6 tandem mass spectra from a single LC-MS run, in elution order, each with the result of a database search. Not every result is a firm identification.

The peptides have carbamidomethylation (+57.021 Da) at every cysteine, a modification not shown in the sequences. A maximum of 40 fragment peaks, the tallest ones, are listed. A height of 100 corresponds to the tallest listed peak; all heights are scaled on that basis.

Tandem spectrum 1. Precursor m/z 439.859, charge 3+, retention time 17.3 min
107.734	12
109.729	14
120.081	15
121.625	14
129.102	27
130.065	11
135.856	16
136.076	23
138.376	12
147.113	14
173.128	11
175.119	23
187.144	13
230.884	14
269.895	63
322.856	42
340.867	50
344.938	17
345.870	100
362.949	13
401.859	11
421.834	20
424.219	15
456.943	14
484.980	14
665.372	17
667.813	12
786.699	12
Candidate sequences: no peptide assigned

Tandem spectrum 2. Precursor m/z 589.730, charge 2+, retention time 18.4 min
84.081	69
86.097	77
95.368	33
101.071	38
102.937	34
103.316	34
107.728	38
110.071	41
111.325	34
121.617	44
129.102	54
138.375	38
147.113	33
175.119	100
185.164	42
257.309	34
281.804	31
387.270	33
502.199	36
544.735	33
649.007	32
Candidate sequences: no peptide assigned

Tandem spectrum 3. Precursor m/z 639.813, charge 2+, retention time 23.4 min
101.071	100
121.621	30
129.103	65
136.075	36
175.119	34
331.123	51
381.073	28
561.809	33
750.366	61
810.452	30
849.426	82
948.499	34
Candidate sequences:
1. DSQVVSNSLDSK (very likely)
PTMs: none
Calculated mass: 1277.6099 Da
Share of listed intensity explained: 67%
Backbone bonds with an ion: 3 of 11
Species: Aspergillus brasiliensis
Interpreted peaks:
101.071	100	imm. Q
121.621	30	unknown
129.103	65	y1-18
136.075	36	unknown
175.119	34	unknown
331.123	51	b3
381.073	28	unknown
561.809	33	unknown
750.366	61	y7
810.452	30	unknown
849.426	82	y8
948.499	34	y9

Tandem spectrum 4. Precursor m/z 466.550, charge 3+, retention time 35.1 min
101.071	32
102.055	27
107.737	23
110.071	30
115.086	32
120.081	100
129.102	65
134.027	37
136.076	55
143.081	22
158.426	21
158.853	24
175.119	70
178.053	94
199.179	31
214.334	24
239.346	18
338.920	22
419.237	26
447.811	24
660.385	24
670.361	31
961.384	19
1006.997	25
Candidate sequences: no peptide assigned

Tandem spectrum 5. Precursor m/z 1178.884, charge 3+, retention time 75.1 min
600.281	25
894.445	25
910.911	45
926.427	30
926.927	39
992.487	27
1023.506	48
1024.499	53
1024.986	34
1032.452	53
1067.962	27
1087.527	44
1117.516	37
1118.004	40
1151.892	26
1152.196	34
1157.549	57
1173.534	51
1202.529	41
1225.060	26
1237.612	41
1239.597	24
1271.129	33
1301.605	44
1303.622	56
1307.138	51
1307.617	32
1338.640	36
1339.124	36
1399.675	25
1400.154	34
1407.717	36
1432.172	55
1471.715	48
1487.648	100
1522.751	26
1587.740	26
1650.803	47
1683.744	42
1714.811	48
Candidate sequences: no reliable match

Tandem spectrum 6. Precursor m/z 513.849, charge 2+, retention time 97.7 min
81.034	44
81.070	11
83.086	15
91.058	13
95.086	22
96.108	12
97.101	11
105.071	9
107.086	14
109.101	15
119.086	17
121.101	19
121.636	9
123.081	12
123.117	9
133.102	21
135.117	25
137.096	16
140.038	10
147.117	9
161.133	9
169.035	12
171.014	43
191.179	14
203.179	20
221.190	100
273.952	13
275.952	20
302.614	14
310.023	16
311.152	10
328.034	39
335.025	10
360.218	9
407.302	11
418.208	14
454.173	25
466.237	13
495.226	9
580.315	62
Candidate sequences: unknown

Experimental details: organism=Aspergillus brasiliensis CBS 101740. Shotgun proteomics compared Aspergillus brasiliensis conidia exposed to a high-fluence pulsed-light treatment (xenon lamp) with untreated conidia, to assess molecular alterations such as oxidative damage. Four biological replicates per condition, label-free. Sample details: strain: CBS 101740; material: conidia; treatment: pulsed light; dose: 1.24 J/cm2. Peptides were produced with trypsin as the protease. Acquisition instrument: Q Exactive HF.